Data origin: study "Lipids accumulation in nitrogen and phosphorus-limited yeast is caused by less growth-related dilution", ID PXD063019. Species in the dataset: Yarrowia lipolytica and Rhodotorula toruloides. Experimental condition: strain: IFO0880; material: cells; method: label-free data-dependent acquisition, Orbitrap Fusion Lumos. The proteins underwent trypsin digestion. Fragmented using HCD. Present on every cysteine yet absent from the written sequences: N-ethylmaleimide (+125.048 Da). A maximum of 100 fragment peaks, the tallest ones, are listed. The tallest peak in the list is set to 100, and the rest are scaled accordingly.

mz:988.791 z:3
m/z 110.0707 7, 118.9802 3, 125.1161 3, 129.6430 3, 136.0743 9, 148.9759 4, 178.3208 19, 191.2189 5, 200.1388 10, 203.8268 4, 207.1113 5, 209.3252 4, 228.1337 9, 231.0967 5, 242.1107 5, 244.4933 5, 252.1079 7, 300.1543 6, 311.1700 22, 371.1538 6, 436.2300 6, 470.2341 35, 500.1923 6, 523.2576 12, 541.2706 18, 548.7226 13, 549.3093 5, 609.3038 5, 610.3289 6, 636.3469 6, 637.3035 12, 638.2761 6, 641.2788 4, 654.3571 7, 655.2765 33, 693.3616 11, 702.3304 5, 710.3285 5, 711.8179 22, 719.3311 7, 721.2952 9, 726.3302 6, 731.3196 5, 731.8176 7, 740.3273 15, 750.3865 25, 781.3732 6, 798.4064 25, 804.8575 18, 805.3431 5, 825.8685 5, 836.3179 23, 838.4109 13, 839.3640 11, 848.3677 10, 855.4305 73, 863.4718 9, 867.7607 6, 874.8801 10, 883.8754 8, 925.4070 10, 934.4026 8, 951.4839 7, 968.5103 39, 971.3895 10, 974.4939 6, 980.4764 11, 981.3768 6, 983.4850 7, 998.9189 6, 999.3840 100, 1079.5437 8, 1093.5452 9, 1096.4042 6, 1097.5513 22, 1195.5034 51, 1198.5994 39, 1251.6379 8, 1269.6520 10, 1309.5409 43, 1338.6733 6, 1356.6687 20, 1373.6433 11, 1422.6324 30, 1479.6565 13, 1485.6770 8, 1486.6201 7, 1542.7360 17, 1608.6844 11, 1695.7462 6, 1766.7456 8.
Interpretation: AYEGHYDYPVNLGESATEIGGSLAHNLS (0.99)
Mods: none; Calculated mass: 2963.3573 Da; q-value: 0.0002; Observed mass: 2963.351 Da; Specificity: one end was not made by the enzyme; Order not shown by the fragments: A1-Y6, G21-S22, H25-N26, L27-S28
Ions assigned:
- 110.07: immonium H
- 136.07: immonium Y
- 200.14: internal-NL-CO
- 207.11: a_2
- 228.13: internal-NL
- 231.10: internal-TE
- 252.11: internal-HN
- 300.15: internal-LGE
- 311.17: internal-PVN
- 436.23: internal-LAHN
- 470.23: y_4
- 500.19: b_8++
- 523.26: y_5-H2O
- 541.27: y_5
- 548.72: b_9++
- 636.35: y_6-H2O
- 654.36: y_6
- 655.28: b_11++
- 711.82: b_12++
- 721.30: b_6
- 731.32: b_13-H2O++
- 731.82: b_13-NH3++
- 740.33: b_13++
- 781.37: y_8-NH3
- 798.41: y_8
- 804.86: b_14++
- 836.32: b_7
- 838.41: y_9-NH3
- 839.36: b_15-H2O++
- 848.37: b_15++
- 855.43: y_9
- 874.88: b_16-H2O++
- 883.88: b_16++
- 925.41: b_17-H2O++
- 934.40: b_17++
- 951.48: y_10-NH3
- 968.51: y_10
- 971.39: a_8
- 974.49: y_20-H2O++
- 981.38: b_8-H2O
- 983.49: y_20++
- 998.92: b_18++
- 999.38: b_8
- 1079.54: y_11-H2O
- 1097.55: y_11
- 1195.50: b_10
- 1198.60: y_12
- 1251.64: y_13-H2O
- 1269.65: y_13
- 1309.54: b_11
- 1338.67: y_14-H2O
- 1356.67: y_14
- 1373.64: b_26++
- 1422.63: b_12
- 1479.66: b_13
- 1542.74: y_16
- 1608.68: b_14
- 1695.75: b_15
- 1766.75: b_16